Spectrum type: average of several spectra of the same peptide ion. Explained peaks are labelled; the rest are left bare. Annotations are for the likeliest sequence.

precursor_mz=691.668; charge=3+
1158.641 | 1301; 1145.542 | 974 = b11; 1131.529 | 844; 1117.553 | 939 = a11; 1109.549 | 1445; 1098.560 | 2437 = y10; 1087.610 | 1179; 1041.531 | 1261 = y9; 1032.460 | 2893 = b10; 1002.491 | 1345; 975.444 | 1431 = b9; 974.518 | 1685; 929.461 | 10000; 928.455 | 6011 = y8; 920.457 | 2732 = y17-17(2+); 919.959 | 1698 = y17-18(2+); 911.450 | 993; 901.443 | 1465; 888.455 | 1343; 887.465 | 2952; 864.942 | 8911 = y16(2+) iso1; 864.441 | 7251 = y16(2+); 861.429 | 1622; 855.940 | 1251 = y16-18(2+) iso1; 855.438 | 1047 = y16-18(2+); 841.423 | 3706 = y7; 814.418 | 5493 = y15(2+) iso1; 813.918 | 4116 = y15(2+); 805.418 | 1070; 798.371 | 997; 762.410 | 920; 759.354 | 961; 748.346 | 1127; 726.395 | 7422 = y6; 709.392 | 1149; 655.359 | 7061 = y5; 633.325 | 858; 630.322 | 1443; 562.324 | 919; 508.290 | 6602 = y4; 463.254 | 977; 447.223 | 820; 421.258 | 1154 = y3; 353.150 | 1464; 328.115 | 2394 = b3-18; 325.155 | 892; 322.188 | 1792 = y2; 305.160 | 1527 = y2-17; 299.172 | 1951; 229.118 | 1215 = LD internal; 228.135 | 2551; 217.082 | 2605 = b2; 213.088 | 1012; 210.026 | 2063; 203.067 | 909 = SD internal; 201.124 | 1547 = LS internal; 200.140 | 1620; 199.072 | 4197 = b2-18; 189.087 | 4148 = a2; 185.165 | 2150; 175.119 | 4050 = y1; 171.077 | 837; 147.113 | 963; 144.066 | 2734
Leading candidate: DTETGSRLDGLSDAFSVFR
Est. probability: 99%
Modified residues: none
Molecular formula: C88H137N25O33
Share of listed intensity explained: 64%
Bond coverage: 13 of 18
Residues the ladder does not order: D1-T2, G5-D9

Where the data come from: The sample is from Escherichia coli. The method of fragmentation was HCD.